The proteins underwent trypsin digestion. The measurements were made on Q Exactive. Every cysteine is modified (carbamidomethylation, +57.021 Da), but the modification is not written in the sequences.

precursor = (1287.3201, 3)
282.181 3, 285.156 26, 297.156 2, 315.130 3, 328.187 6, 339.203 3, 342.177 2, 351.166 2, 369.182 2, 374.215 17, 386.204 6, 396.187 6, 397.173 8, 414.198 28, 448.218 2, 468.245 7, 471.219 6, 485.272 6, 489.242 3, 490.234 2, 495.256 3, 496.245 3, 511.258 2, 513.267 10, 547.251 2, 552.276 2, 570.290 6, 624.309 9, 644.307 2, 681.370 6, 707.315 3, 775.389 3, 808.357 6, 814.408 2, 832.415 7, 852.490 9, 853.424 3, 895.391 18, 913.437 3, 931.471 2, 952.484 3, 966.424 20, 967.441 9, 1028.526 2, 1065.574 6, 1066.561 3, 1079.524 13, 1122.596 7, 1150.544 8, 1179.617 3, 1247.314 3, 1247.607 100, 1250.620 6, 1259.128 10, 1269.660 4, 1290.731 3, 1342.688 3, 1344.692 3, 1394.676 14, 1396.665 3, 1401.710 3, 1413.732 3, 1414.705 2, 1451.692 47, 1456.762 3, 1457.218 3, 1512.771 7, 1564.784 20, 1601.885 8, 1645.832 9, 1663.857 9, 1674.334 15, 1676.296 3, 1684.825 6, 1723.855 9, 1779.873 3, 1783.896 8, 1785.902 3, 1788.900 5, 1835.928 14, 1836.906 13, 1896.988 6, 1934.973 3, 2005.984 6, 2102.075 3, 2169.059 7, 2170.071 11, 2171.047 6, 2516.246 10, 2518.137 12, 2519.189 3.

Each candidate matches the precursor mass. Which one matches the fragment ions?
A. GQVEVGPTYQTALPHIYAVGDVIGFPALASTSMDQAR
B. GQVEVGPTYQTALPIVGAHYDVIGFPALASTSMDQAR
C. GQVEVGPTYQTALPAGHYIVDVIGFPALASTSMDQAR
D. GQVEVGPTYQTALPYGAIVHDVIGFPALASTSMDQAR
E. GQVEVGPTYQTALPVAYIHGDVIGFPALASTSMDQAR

Option A. Totals of matched b and y ions: 28 for A, 24 for B, 25 for C, 24 for D and 25 for E.

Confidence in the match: 98%
Fragment annotation:
y12 1247.607
y14 1451.692
b4 414.198
b3 285.156
y9 966.424
y15 1564.784
y8 895.391
y3 374.215
y32^2+ 1674.334
y13 1394.676
y18 1835.928
b17-H2O 1836.906
y10 1079.524
y21 iso1 2170.071
b5 513.267
y24 2516.246
y12^2+ 624.309
y33^2+ 1723.855
y16 1663.857
y31^2+ 1645.832
y11 1150.544
b4-NH3 397.173
y21 2169.059
y16^2+ 832.415
a5 485.272
y20 2005.984
b4-H2O 396.187
y7 808.357
int(PHIYAV) 681.370
a4 386.204
int(VEV) 328.187
b6 570.290
b5-NH3 496.245
y34-NH3^2+ 1779.873
y28-NH3^2+ 1456.762
int(DQA) 315.130
b9-H2O 913.437
b5-H2O 495.256
y6 707.315
y19 1934.973
int(ALP) 282.181
y4 489.242
b13 1344.692
int(PTYQ) 490.234
b6-H2O 552.276